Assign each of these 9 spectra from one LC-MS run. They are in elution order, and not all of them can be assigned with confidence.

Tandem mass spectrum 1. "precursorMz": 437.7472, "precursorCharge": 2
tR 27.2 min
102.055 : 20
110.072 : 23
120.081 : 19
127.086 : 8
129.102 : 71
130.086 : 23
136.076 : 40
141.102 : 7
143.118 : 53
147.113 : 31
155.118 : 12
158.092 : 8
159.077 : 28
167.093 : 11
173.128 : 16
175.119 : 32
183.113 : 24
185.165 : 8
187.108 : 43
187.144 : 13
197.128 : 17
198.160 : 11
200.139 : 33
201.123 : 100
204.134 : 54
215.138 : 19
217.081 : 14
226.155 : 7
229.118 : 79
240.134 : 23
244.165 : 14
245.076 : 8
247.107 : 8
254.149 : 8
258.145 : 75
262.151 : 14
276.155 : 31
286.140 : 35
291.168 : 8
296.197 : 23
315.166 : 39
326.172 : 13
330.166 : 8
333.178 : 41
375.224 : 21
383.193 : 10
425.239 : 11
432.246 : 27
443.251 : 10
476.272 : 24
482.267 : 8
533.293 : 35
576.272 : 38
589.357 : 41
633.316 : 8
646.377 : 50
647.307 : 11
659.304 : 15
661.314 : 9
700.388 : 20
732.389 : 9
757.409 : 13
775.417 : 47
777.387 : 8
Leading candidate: VELTVE[Carbamidomethyl]K
Est. probability: 70%
Not ruled out: nothing close
Precursor neutral mass: 873.480 Da
Assignments: [(102.06, "E immonium"), (129.10, "y1-H2O"), (130.09, "y1-NH3"), (147.11, "y1"), (201.12, "a2"), (229.12, "b2"), (258.15, "y4-H2O 2+"), (315.17, "y2-H2O"), (333.18, "y2"), (425.24, "b4-H2O"), (432.25, "y3"), (443.25, "b4"), (533.29, "y4"), (646.38, "y5"), (757.41, "y6-H2O"), (775.42, "y6")]

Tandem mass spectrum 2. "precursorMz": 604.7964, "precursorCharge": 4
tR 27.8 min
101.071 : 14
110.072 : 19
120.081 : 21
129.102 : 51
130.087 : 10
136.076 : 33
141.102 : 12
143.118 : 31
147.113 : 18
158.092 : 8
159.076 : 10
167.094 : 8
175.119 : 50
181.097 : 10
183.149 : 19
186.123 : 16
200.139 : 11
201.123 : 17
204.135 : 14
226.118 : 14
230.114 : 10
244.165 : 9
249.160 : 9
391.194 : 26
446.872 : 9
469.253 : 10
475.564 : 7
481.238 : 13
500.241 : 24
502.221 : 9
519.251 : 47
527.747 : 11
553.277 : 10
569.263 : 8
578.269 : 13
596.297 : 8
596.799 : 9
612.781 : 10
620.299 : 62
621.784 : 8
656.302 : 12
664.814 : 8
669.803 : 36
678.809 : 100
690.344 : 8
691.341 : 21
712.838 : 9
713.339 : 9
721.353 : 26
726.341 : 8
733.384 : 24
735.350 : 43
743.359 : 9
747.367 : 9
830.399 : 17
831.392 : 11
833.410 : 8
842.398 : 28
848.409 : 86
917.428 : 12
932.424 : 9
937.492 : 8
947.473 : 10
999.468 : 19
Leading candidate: [Carbamidomethyl]-YC[Carbamidomethyl]KTHGIHTSNIVDLTQTDR
Est. probability: 40%
Not ruled out: YC[Carbamidomethyl]KTH[Carbamidomethyl]GIHTSNIVDLTQTDR (prob. 25%); YC[Carbamidomethyl]K[Carbamidomethyl]THGIHTSNIVDLTQTDR (prob. 5%)
Precursor neutral mass: 2415.156 Da
Assignments for the leading candidate: [(101.07, "Q immonium"), (110.07, "H immonium"), (136.08, "Y immonium"), (158.09, "y1-NH3"), (175.12, "y1"), (230.11, "internal TQ"), (391.19, "y3"), (502.22, "y4-NH3"), (519.25, "y4"), (527.75, "b8 2+"), (569.26, "b9-H2O 2+"), (578.27, "b9 2+"), (612.78, "b10-H2O 2+"), (620.30, "y5"), (621.78, "b10 2+"), (669.80, "b11-H2O 2+"), (678.81, "b11 2+"), (726.34, "b12-H2O 2+"), (733.38, "y6"), (735.35, "b12 2+"), (830.40, "y7-H2O"), (842.40, "b14 2+"), (848.41, "y7"), (917.43, "b7"), (947.47, "y8")]

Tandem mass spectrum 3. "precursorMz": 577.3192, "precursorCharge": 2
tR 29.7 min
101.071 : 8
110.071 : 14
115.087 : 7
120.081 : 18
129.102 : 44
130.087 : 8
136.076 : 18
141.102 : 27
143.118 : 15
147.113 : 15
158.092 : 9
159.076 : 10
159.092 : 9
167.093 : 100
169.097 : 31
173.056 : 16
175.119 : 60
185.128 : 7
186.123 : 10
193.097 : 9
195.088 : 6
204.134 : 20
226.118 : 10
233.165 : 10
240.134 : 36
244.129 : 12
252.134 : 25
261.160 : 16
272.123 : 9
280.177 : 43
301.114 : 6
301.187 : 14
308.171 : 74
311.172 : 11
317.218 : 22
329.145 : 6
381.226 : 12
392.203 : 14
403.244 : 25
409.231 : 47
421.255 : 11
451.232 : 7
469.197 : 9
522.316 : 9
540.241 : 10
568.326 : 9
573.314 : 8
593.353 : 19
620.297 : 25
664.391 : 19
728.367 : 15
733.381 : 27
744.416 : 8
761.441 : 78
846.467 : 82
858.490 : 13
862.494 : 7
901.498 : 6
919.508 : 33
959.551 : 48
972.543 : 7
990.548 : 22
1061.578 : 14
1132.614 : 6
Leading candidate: H[Carbamidomethyl]LLIGVSSDR
Est. probability: 75%
Not ruled out: [Carbamidomethyl]-HLLIGVSSDR (prob. 15%)
Precursor neutral mass: 1152.624 Da
Assignments for the leading candidate: [(110.07, "H immonium"), (158.09, "y1-NH3"), (167.09, "a1"), (175.12, "y1"), (226.12, "internal GVS-H2O"), (244.13, "internal GVS"), (280.18, "a2"), (308.17, "b2"), (403.24, "b3-H2O"), (421.26, "b3"), (620.30, "y6"), (733.38, "y7"), (846.47, "y8"), (959.55, "y9")]

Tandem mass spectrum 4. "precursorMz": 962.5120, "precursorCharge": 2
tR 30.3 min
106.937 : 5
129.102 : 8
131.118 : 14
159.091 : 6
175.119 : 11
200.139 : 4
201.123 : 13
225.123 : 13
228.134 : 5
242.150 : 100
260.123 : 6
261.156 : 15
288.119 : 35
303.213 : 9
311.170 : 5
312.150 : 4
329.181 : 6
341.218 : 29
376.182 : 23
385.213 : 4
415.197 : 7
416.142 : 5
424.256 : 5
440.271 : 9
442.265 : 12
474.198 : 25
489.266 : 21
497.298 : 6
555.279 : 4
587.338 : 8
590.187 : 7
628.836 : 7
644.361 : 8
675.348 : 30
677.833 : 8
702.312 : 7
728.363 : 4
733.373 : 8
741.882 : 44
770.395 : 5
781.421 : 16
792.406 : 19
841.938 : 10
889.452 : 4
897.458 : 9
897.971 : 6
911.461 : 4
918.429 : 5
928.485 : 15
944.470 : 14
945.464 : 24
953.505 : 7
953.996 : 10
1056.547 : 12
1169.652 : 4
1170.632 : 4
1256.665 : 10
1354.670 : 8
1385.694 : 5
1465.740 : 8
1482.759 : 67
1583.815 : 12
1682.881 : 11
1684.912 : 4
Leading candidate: IQVTPESLQFH[Carbamidomethyl]FHRK
Est. probability: 50%
Not ruled out: IQVTPESLQFHFH[Carbamidomethyl]RK (prob. 25%)
Precursor neutral mass: 1923.009 Da
Assignments for the leading candidate: [(129.10, "y1-H2O"), (200.14, "internal QV-CO"), (201.12, "internal VT"), (225.12, "b2-NH3"), (228.13, "internal QV"), (242.15, "b2"), (303.21, "y2"), (311.17, "internal QVT-H2O"), (329.18, "internal QVT"), (341.22, "b3"), (424.26, "b4-H2O"), (440.27, "y3"), (442.27, "b4"), (555.28, "internal PESLQ"), (587.34, "y4"), (628.84, "y9 2+"), (733.37, "y11-NH3 2+"), (741.88, "y11 2+"), (781.42, "y5"), (792.41, "y12 2+"), (841.94, "y13 2+"), (889.45, "b14 2+"), (897.46, "y14-NH3 2+"), (911.46, "y6-NH3"), (928.49, "y6"), (953.51, "prec-H2O 2+"), (954.00, "prec-NH3 2+"), (1056.55, "y7"), (1256.67, "y9"), (1385.69, "y10"), (1465.74, "y11-NH3"), (1482.76, "y11"), (1583.82, "y12"), (1682.88, "y13")]

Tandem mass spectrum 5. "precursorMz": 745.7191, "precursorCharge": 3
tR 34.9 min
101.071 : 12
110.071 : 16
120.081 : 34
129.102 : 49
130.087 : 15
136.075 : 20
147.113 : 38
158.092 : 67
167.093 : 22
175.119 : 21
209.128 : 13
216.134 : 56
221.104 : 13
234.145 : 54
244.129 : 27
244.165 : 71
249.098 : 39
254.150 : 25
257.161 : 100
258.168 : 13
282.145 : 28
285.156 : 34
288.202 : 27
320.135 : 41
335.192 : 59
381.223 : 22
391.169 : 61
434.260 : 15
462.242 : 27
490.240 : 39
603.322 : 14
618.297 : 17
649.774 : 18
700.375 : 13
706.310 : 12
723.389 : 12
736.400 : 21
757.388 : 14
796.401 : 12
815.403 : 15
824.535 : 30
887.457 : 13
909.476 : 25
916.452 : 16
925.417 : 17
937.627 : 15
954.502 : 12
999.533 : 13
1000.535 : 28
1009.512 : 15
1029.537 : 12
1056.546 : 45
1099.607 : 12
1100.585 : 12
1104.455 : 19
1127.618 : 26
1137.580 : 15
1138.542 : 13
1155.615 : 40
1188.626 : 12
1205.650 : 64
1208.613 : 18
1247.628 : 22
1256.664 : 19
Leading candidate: RDPQGEYEEH[Carbamidomethyl]LGILGPVIR
Est. probability: 35%
Not ruled out: nothing close
Precursor neutral mass: 2234.135 Da
Assignments: [(101.07, "Q immonium"), (110.07, "H immonium"), (136.08, "Y immonium"), (158.09, "y1-NH3"), (175.12, "y1"), (288.20, "y2"), (649.77, "b10 2+"), (706.31, "b11 2+"), (824.54, "y8"), (937.63, "y9"), (1104.46, "b9")]

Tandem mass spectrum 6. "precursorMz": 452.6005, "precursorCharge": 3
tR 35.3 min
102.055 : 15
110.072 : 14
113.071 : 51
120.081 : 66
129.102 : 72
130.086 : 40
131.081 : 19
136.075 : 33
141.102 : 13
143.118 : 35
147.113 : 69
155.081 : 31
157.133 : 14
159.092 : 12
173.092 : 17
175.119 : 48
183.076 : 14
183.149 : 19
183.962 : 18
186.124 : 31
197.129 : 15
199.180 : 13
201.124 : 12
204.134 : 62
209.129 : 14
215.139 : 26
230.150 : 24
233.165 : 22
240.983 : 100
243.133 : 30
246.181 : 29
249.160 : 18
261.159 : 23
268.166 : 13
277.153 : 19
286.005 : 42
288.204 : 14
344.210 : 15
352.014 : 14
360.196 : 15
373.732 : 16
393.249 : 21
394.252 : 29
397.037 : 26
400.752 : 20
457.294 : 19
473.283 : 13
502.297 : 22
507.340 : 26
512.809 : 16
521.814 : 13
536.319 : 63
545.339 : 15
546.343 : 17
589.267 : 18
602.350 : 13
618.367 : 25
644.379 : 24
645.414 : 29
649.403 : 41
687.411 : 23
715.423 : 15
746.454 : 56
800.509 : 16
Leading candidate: EALELLK[Carbamidomethyl]NAIGK
Est. probability: 75%
Not ruled out: nothing close
Precursor neutral mass: 1354.780 Da
Assignments: [(102.06, "a1"), (129.10, "y1-H2O"), (130.09, "y1-NH3"), (147.11, "y1"), (173.09, "a2"), (183.08, "b2-H2O"), (186.12, "y2-H2O"), (204.13, "y2"), (344.21, "y6 2+"), (400.75, "y7 2+"), (457.29, "y8 2+"), (502.30, "y5"), (512.81, "y9-H2O 2+"), (521.81, "y9 2+"), (687.41, "y6")]

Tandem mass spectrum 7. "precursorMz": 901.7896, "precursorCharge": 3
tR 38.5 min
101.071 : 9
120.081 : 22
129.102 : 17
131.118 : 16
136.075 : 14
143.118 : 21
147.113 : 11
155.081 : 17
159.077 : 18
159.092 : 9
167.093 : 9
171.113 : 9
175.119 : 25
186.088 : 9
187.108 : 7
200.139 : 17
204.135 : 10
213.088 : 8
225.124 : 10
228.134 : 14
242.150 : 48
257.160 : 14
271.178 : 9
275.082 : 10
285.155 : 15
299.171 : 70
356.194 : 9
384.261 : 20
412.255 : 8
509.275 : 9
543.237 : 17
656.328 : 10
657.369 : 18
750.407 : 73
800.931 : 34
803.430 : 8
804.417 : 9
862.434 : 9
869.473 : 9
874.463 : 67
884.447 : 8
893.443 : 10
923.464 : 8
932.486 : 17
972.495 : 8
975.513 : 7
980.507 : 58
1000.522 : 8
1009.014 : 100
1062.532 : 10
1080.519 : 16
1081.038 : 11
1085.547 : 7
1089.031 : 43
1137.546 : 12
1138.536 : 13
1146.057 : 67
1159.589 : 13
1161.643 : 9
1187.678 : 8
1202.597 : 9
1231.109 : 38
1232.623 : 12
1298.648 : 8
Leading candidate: LQGINC[Carbamidomethyl]GPDFTPSFANLGRPALSNR at M+1
Est. probability: 90%
Not ruled out: nothing close
Precursor neutral mass: 2702.347 Da (M+1 peak)
Order not fixed by the main ion series: L1-Q2, P8-D9, P12-R19, P20-N24
Assignments: [(101.07, "Q immonium"), (120.08, "F immonium"), (143.12, "internal GI-CO"), (155.08, "internal GP"), (171.11, "internal GI"), (175.12, "y1"), (186.09, "internal QG"), (200.14, "internal IN-CO"), (213.09, "internal PD"), (225.12, "b2-NH3"), (228.13, "internal IN"), (242.15, "b2"), (271.18, "a3"), (275.08, "internal NC[Carbamidomethyl]"), (285.16, "internal GIN"), (299.17, "b3"), (356.19, "internal ANLG"), (384.26, "a4"), (412.26, "b4"), (509.28, "b5-NH3"), (657.37, "y6"), (750.41, "y14 2+"), (800.93, "y15 2+"), (874.46, "y16 2+"), (923.46, "y17-NH3 2+"), (980.51, "y18 2+"), (1009.01, "y19 2+"), (1080.52, "y20-NH3 2+"), (1089.03, "y20 2+"), (1137.55, "y21-NH3 2+"), (1146.06, "y21 2+"), (1202.60, "y22 2+"), (1231.11, "y23 2+")]

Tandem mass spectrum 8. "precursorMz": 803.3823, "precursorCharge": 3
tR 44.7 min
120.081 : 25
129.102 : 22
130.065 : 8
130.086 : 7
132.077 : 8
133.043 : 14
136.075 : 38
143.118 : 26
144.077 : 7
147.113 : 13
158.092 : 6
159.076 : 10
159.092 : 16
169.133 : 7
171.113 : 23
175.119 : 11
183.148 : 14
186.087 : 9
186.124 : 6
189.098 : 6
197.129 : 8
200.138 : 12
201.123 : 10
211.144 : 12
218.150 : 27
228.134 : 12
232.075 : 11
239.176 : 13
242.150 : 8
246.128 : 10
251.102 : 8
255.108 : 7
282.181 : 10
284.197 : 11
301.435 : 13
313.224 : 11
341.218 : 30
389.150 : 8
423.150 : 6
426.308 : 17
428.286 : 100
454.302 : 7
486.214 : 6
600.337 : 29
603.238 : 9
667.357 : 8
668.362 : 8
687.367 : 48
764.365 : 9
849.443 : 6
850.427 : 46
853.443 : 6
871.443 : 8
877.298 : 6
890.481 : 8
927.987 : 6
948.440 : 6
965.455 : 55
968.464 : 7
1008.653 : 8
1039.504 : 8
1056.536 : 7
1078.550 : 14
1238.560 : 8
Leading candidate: unidentified
Precursor neutral mass: 2407.125 Da

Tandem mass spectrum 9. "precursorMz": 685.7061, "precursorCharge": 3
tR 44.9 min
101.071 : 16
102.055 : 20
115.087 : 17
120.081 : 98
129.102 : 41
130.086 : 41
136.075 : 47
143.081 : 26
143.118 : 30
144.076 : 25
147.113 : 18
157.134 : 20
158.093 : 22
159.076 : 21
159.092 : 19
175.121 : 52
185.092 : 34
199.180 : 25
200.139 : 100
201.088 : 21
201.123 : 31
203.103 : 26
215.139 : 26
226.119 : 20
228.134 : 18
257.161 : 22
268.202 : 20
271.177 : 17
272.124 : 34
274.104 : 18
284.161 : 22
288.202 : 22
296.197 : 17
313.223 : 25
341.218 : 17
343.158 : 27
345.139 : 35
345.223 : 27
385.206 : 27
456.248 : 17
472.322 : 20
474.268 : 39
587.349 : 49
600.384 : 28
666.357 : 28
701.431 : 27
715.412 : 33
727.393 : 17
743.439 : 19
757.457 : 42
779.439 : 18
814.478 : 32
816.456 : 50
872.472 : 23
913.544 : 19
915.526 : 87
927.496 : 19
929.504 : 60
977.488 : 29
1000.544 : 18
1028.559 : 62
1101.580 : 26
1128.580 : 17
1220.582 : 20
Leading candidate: AAELIANSLATAGDGLIE[Carbamidomethyl]LR
Est. probability: 75%
Not ruled out: nothing close
Precursor neutral mass: 2054.096 Da
Assignments: [(102.06, "E immonium"), (115.09, "a2"), (143.08, "b2"), (158.09, "y1-NH3"), (175.12, "y1"), (271.18, "y2-NH3"), (272.12, "b3"), (288.20, "y2"), (343.16, "internal GDGL"), (345.14, "internal TAGD"), (385.21, "b4"), (456.25, "y3-H2O"), (474.27, "y3"), (587.35, "y4"), (666.36, "b7-NH3"), (757.46, "y6"), (872.47, "y7"), (929.50, "y8"), (1000.54, "y9"), (1101.58, "y10")]

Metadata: This sample is of Equus caballus origin. Recorded for this sample: material: embryo (conceptus). Digestion enzyme: trypsin. Measured on Q Exactive HF (HCD).